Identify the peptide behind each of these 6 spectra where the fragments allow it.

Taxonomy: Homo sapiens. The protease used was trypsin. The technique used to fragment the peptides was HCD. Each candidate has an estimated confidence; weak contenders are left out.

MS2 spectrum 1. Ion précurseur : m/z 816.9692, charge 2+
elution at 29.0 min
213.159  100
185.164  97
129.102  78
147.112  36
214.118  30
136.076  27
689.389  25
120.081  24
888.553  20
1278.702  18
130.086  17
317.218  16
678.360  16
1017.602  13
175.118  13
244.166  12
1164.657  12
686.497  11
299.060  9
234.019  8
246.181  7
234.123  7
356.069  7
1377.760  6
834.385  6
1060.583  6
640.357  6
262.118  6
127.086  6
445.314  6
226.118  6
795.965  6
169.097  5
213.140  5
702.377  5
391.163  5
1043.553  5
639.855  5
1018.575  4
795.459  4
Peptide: (+43.01)-LVVNFESDKLKAVK (almost certain, 99%)
Marked peaks: 129.102 is a1 | 147.112 is y1 | 214.118 is internal-VN | 689.389 is y12(2+) | 120.081 is Imm-F | 888.553 is y8 | 1278.702 is y11 | 130.086 is y1-NH3 | 317.218 is y3 | 1017.602 is y9 | 1164.657 is y10 | 686.497 is y6 | 246.181 is y2 | 234.123 is internal-NF-CO | 1377.760 is y12 | 640.357 is y11(2+) isotope | 262.118 is internal-NF | 445.314 is y4 | 391.163 is internal-NFE | 639.855 is y11(2+)

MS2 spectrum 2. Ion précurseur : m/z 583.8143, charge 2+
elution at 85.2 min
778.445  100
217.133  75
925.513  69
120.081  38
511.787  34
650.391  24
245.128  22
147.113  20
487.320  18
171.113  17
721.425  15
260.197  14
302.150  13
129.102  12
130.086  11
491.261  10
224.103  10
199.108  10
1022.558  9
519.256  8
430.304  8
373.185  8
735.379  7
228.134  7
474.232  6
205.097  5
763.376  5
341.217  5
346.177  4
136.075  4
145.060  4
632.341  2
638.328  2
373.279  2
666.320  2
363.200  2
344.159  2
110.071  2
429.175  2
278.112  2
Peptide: (+43.01)-TPFGAYGGLLK (almost certain, 99%)
Marked peaks: 778.445 is y8 | 217.133 is internal-PF-CO | 925.513 is y9 | 120.081 is Imm-F | 511.787 is y10(2+) | 650.391 is y6 | 245.128 is internal-PF | 147.113 is y1 | 487.320 is y5 | 171.113 is internal-GL | 721.425 is y7 | 260.197 is y2 | 302.150 is internal-PFG | 129.102 is y1-H2O | 130.086 is y1-NH3 | 224.103 is b2-H2O | 1022.558 is y10 | 430.304 is y4 | 373.185 is internal-PFGA | 228.134 is internal-GGL | 205.097 is internal-FG | 341.217 is internal-GGLL | 136.075 is Imm-Y | 145.060 is b1 | 373.279 is y3 | 278.112 is internal-YGG

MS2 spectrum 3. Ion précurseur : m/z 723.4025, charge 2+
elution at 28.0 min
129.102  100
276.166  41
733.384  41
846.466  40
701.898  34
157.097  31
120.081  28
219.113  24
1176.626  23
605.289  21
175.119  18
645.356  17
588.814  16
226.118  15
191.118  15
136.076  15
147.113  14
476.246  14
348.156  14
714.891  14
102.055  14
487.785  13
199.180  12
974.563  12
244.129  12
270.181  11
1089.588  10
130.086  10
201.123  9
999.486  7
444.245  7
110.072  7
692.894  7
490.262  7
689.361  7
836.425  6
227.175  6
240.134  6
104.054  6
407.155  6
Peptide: (+43.01)-LLSDKLKEAETR (almost certain, 99%)
Marked peaks: 129.102 is a1 | 276.166 is y2 | 733.384 is y6 | 846.466 is y7 | 157.097 is b1 | 1176.626 is y10 | 605.289 is y5 | 175.119 is y1 | 645.356 is y11(2+) | 588.814 is y10(2+) | 476.246 is y4 | 714.891 is p-NH3(2+) | 102.055 is Imm-E | 487.785 is y8(2+) | 974.563 is y8 | 244.129 is internal-DK | 270.181 is b2 | 1089.588 is y9 | 201.123 is internal-LS | 444.245 is internal-LSDK

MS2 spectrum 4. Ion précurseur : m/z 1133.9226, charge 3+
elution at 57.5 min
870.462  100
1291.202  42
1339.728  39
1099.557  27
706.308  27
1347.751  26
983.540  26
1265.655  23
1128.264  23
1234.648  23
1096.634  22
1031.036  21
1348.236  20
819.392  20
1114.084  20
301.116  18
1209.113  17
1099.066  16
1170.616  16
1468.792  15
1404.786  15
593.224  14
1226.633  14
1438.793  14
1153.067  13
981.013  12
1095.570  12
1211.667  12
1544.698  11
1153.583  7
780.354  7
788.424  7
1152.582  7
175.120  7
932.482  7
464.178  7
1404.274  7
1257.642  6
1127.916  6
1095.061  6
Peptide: N(+0.98)GQYELIIQLHEKEQHVQDIIPINSHFR (highly likely, 95%)
Marked peaks: 870.462 is y7 | 1291.202 is y21(2+) | 1339.728 is y11 | 706.308 is b6 | 1347.751 is y22(2+) | 983.540 is y8 | 1265.655 is b21(2+) | 1128.264 is p-NH3(3+) | 1234.648 is y20(2+) | 1096.634 is y9 | 1031.036 is b17(2+) | 819.392 is b7 | 1114.084 is y18(2+) | 301.116 is b3 | 1209.113 is b20(2+) | 1170.616 is y19(2+) | 1468.792 is y24(2+) | 1404.786 is y23(2+) isotope | 593.224 is b5 | 1438.793 is y12 | 981.013 is y16(2+) | 1095.570 is b18(2+) isotope | 1211.667 is y10 | 788.424 is y13(2+) | 1152.582 is b19(2+) | 175.120 is y1 | 932.482 is b8 | 464.178 is b4 | 1404.274 is y23(2+) | 1127.916 is p-H2O(3+) | 1095.061 is b18(2+)

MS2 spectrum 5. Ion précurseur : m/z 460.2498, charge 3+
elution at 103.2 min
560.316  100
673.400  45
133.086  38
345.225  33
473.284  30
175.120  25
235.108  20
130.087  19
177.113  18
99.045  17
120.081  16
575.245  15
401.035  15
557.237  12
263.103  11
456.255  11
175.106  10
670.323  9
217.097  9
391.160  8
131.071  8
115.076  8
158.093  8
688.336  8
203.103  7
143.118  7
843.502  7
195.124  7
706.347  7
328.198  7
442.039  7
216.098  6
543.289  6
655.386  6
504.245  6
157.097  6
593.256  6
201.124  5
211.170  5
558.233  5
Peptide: TTN(+0.98)FAGILSQGLR (almost certain, 99%)
Marked peaks: 560.316 is y5 | 673.400 is y6 | 345.225 is y3 | 473.284 is y4 | 175.120 is y1 | 235.108 is internal-N(+0.98)F-CO | 120.081 is Imm-F | 575.245 is b6-H2O | 263.103 is internal-N(+0.98)F | 456.255 is y4-NH3 | 175.106 is a2 | 391.160 is internal-N(+0.98)FAG | 158.093 is y1-NH3 | 688.336 is b7-H2O | 203.103 is b2 | 843.502 is y8 | 706.347 is b7 | 328.198 is y3-NH3 | 216.098 is internal-SQ | 543.289 is y5-NH3 | 655.386 is y6-H2O | 593.256 is b6 | 201.124 is internal-LS

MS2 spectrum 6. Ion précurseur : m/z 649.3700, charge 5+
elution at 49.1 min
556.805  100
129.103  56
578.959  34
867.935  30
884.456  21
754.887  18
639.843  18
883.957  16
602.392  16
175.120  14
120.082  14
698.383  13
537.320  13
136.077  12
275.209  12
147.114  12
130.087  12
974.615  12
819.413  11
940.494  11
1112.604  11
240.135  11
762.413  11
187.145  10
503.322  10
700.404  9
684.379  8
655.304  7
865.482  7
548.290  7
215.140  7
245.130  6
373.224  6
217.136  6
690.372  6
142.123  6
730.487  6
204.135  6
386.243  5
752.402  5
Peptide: RLIGRTWNDPSVQQDIKFLPFKVVEKK picked at isotope +1 (more likely than not, 75%); else RLIGRTWNDPSVQQ(+0.98)DIKFLPFKVVEKK (less likely, 10%)
A deamidated peptide is hard to tell from a heavier isotope of the unmodified one.
Marked peaks under the best match: 556.805 is b9(2+) | 129.103 is y1-H2O | 884.456 is b15(2+) isotope | 639.843 is b11-H2O(2+) | 883.957 is b15(2+) | 602.392 is y5 | 120.082 is Imm-F | 698.383 is b12(2+) | 275.209 is y2 | 147.114 is y1 | 130.087 is y1-NH3 | 974.615 is y8 | 940.494 is b16(2+) | 1112.604 is b9 | 762.413 is b13(2+) | 503.322 is y4 | 700.404 is internal-PFKVVE | 655.304 is internal-PSVQQD | 548.290 is b9-NH3(2+) | 245.130 is internal-PF | 373.224 is internal-PFK | 217.136 is internal-PF-CO | 730.487 is y6 | 386.243 is y3-H2O